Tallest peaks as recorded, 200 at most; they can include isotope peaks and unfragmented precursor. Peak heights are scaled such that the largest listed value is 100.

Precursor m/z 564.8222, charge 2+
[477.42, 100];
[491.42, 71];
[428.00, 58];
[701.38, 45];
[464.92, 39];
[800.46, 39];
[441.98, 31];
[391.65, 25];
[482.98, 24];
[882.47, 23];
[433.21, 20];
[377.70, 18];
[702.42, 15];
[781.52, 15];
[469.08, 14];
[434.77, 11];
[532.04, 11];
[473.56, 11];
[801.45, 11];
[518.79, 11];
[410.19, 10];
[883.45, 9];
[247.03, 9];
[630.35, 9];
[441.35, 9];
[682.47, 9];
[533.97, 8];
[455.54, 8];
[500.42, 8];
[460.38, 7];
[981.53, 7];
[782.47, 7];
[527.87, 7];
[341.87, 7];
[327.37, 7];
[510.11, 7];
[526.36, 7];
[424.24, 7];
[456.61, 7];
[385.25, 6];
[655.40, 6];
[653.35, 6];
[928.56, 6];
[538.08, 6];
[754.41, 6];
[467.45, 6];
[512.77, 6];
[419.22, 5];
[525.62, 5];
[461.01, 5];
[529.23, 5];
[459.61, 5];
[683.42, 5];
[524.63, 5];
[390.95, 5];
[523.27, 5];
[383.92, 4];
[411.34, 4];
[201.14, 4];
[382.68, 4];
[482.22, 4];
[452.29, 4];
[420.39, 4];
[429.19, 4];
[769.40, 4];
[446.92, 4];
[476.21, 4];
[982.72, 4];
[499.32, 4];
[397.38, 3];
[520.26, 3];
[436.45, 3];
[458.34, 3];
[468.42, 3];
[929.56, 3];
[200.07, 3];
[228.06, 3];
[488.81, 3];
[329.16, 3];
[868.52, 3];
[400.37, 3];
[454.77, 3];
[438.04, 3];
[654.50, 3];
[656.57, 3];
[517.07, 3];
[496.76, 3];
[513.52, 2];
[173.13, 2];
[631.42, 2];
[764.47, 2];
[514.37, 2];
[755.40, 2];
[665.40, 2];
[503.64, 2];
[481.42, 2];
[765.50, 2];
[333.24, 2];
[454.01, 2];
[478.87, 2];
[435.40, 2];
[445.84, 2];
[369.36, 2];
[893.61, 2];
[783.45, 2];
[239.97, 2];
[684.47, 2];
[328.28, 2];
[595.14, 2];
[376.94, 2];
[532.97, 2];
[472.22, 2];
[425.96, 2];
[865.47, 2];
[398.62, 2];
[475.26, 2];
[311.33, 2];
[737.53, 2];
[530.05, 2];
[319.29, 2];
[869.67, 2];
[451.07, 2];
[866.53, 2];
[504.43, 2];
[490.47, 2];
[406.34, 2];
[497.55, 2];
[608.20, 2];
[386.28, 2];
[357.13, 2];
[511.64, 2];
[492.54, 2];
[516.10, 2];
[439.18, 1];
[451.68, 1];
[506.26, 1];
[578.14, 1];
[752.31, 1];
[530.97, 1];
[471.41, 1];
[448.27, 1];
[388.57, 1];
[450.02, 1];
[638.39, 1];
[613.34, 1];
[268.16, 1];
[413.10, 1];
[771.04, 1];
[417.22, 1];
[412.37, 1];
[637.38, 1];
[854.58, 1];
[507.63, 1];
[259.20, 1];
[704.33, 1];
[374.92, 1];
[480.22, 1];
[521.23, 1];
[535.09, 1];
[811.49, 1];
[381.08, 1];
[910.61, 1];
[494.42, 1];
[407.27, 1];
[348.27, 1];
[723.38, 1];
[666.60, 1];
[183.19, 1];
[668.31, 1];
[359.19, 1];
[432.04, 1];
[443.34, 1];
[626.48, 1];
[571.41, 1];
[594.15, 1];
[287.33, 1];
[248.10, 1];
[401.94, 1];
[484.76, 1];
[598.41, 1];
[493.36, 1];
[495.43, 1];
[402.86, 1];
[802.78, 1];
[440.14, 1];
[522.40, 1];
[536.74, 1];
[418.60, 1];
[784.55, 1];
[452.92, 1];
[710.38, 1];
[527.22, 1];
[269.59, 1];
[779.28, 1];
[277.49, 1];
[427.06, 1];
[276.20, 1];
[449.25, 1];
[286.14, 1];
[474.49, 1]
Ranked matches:
- AEKVARNIVE, probability 0.99
Modified residues: none
Theoretical neutral mass: 1127.6299 Da
Bonds covered: 8 of 9
From protein: V-type proton ATPase subunit G (vma10, O74174)
Location: 15-24
Matched peaks:
- a2, 173.13
- b2, 201.14
- y2, 247.03
- b3, 329.16
- b4-H2O, 410.19
- b8^2, 441.98
- y8^2, 464.92
- b5-NH3, 482.22
- b9^2, 491.42
- b5, 499.32
- y5, 630.35
- y5 iso1, 631.42
- b6, 655.40
- b6 iso1, 656.57
- y6, 701.38
- y6 iso1, 702.42
- b7, 769.40
- y7, 800.46
- y7 iso1, 801.45
- b8, 882.47
- b8 iso1, 883.45
- y8, 928.56
- y8 iso1, 929.56
- b9, 981.53
- b9 iso1, 982.72

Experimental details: The specimen is from Schizosaccharomyces pombe OY26. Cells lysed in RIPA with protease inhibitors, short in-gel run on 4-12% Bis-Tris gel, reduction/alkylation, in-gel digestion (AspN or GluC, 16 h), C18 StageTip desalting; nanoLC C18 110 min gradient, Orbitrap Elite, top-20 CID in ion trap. Digested with Glu-C. Instrument and fragmentation method: LTQ Orbitrap Elite, CID. Fragment masses are of low resolution, good to about 0.5 m/z.